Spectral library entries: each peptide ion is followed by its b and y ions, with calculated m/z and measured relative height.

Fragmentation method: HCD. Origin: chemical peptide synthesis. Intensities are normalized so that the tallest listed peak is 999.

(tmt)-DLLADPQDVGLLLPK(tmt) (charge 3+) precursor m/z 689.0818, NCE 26
237.1679,30 = y(2)(2+);
293.7099,10 = y(3)(2+);
376.2757,60 = y(1);
473.3285,999 = y(2);
571.3653,30 = b(3);
586.4125,250 = y(3);
642.4024,90 = b(4);
699.4966,150 = y(4);
757.4293,290 = b(5);
812.5807,20 = y(5);
869.6022,80 = y(6);
982.5406,40 = b(7);
1097.5676,80 = b(8);
1196.6360,30 = b(9);
1253.6575,80 = b(10);
1366.7416,30 = b(11)

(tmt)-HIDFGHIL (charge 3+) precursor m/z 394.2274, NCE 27
132.1019,80 = y(1);
184.1182,140 = b(1)(2+);
240.6602,20 = b(2)(2+);
245.1860,130 = y(2);
298.1737,320 = b(3)(2+);
367.2291,999 = b(1);
371.7079,30 = b(4)(2+);
382.2449,50 = y(3);
400.2186,170 = b(5)(2+);
439.2664,50 = y(4);
468.7481,370 = b(6)(2+);
480.3132,80 = b(2);
586.3348,70 = y(5);
595.3401,240 = b(3);
701.3617,90 = y(6);
742.4086,90 = b(4);
799.4300,589 = b(5)

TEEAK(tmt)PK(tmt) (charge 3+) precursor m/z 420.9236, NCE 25
231.0975,420 = b(2);
237.1679,90 = y(2)(2+);
360.1401,100 = b(3);
376.2757,70 = y(1);
394.7212,130 = b(5)(2+);
415.7968,190 = y(3)(2+);
431.1772,40 = b(4);
451.3154,280 = y(4)(2+);
473.3285,999 = y(2);
515.8367,899 = y(5)(2+);
580.3580,80 = y(6)(2+);
788.4351,30 = b(5)

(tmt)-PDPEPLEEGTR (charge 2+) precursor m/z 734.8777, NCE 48
175.1190,500 = y(1);
276.1666,60 = y(2);
327.2230,30 = b(1);
333.1881,400 = y(3);
442.2499,999 = b(2);
462.2307,240 = y(4);
539.3027,60 = b(3);
591.2733,30 = y(5);
668.3453,310 = b(4);
704.3574,30 = y(6);
801.4101,290 = y(7);
878.4821,20 = b(6);
1027.5055,230 = y(9)

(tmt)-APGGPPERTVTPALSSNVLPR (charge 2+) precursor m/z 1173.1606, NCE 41
175.1190,270 = y(1);
272.1717,460 = y(2);
301.2073,999 = b(1);
385.2558,120 = y(3);
398.2601,50 = b(2);
455.2816,160 = b(3);
484.3242,140 = y(4);
512.3030,330 = b(4);
598.3671,70 = y(5);
609.3558,40 = b(5);
646.8616,40 = b(11)(2+);
685.3992,50 = y(6);
730.9066,110 = b(13)(2+);
755.9387,60 = y(14)(2+);
772.4312,80 = y(7);
787.4486,110 = b(14)(2+);
830.9647,130 = b(15)(2+);
835.4511,70 = b(7);
874.4807,170 = b(16)(2+);
885.5153,20 = y(8);
917.5127,140 = y(17)(2+);
931.5021,430 = b(17)(2+);
956.5524,30 = y(9);
974.5342,40 = y(19)(2+);
981.0363,100 = b(18)(2+);
991.5522,30 = b(8);
1023.0605,80 = y(20)(2+);
1037.5784,40 = b(19)(2+);
1053.6051,250 = y(10);
1154.6528,70 = y(11);
1253.7212,70 = y(12);
1292.7161,30 = b(11);
1354.7689,70 = y(13)

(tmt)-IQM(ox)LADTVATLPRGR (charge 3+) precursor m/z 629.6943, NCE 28
175.1190,110 = y(1);
232.1404,60 = y(2);
243.1508,50 = y(4)(2+);
299.6928,50 = y(5)(2+);
343.2543,230 = b(1);
350.2166,70 = y(6)(2+);
385.7352,100 = y(7)(2+);
435.2694,100 = y(8)(2+);
471.3128,150 = b(2);
485.2943,220 = y(4);
485.7932,999 = y(9)(2+);
543.3067,90 = y(10)(2+);
578.8253,60 = y(11)(2+);
598.3784,80 = y(5);
618.3483,160 = b(3);
635.3673,90 = y(12)(2+);
699.4260,200 = y(6);
708.8850,20 = y(13)(2+);
731.4323,110 = b(4);
770.4631,280 = y(7);
772.9143,70 = y(14)(2+);
802.4694,90 = b(5);
828.4713,30 = b(13)(2+);
856.9820,50 = b(14)(2+);
869.5316,50 = y(8);
917.4964,230 = b(6);
970.5792,70 = y(9);
1018.5441,110 = b(7);
1085.6062,40 = y(10);
1117.6124,30 = b(8);
1156.6433,20 = y(11);
1188.6495,20 = b(9)

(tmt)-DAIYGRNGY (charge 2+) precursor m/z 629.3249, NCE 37
182.0812,110 = y(1);
239.1026,90 = y(2);
345.1971,519 = b(1);
353.1456,40 = y(3);
416.2343,579 = b(2);
453.2558,330 = b(6)(2+);
509.2467,50 = y(4);
510.2772,110 = b(7)(2+);
529.3184,939 = b(3);
538.7880,100 = b(8)(2+);
566.2681,170 = y(5);
692.3817,440 = b(4);
729.3315,220 = y(6);
749.4031,250 = b(5);
842.4155,160 = y(7);
905.5042,30 = b(6);
913.4526,999 = y(8)

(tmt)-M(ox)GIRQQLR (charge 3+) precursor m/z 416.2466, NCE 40
175.1190,999 = y(1);
288.2030,230 = y(2);
350.7143,30 = y(5)(2+);
377.2056,30 = b(1);
407.2563,50 = y(6)(2+);
416.2616,210 = y(3);
435.7670,490 = y(7)(2+);
544.3202,380 = y(4)